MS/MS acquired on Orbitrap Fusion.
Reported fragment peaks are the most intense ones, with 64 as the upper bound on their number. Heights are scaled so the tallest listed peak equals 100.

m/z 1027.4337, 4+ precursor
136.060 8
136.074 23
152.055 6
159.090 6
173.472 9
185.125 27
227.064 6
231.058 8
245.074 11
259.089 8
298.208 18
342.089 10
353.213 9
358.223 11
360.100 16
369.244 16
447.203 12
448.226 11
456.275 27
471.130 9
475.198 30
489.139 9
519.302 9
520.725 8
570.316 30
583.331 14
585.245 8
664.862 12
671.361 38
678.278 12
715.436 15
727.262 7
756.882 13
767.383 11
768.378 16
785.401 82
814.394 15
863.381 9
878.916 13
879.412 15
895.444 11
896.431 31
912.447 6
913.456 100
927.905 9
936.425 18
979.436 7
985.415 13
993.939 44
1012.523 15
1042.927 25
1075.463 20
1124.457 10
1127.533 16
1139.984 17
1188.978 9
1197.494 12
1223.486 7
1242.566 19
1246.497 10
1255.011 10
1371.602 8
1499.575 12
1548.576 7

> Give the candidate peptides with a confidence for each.
SR(+10.01)VPVR(+10.01)PPQQYS(+79.97)DDEDDYEDDEEDDVQNTNSALR(+10.01) (prob. 0.99)

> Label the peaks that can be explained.
y8 913.456; y7 785.401; b17-H3PO4(2+) 993.939; y6 671.361; y8-NH3 896.431; y5 570.316; y1 185.125; y4 456.275; b17(2+) 1042.927; Imm-Y 136.074; b18-H3PO4(2+) 1075.463; y11 1242.566; y2 298.208; b16-H3PO4(2+) 936.425; b19-H3PO4(2+) 1139.984; y7-NH3 768.378; y3 369.244; internal-DDE 360.100; b15-H3PO4(2+) iso1 879.412; b14-H3PO4(2+) 814.394; y9 1012.523; b6 715.436; b10(2+) 583.331; b13-H3PO4(2+) 756.882; b16(2+) 985.415; b15-H3PO4(2+) 878.916; b11(2+) 664.862; b20-H3PO4(2+) 1197.494; y8-H2O 895.444; b6(2+) 358.223; y8-H2O(2+) 448.226; internal-DE 245.074; y7-H2O 767.383; b18(2+) 1124.457; internal-DDE-H2O 342.089; b20(2+) 1246.497; b21-H3PO4(2+) 1255.011; b19(2+) 1188.978; b9(2+) 519.302; b3 353.213; b14(2+) 863.381; internal-EDDE 489.139; b15(2+) 927.905; internal-DD 231.058; internal-EE 259.089; y12 1371.602; internal-DE-H2O 227.064